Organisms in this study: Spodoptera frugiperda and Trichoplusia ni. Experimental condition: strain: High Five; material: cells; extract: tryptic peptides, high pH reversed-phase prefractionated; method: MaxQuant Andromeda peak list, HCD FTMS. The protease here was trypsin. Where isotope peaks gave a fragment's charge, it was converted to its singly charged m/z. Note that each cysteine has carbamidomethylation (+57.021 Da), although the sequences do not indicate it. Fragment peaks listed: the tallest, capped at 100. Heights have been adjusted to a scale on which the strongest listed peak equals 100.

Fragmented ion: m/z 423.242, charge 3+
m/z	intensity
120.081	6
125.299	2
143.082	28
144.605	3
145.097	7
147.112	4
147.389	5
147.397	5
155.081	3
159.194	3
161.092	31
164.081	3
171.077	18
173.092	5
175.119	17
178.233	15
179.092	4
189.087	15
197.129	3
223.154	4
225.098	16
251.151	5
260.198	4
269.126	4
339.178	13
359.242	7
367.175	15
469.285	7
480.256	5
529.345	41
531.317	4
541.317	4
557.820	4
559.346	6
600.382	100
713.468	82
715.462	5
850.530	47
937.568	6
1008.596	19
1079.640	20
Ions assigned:
143.082,int. AA
145.097,int. TA-CO
155.081,int. TA-H2O
161.092,a2
171.077,b2-H2O
173.092,int. TA
175.119,y1
189.087,b2
223.154,int. HL-CO
225.098,int. SH
251.151,int. HL
269.126,b6-H2O^2
359.242,y3
367.175,int. AASH
469.285,y9^2
529.345,y5
531.317,y11-H2O^2
600.382,y6
713.468,y7
850.530,y8
937.568,y9
1008.596,y10
1079.640,y11
Peptide: STAASHLAGLLAR [0.99]
Formula: C54H94N18O17
Monoisotopic mass: 1266.7044 Da
Intensity explained: 84%
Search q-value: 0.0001
Protein match: RNA polymerase I-specific transcription initiation factor RRN3 isoform X1 (LOC113491782, A0A7E5V905)
Position in protein: 336-348
Taxon: Trichoplusia ni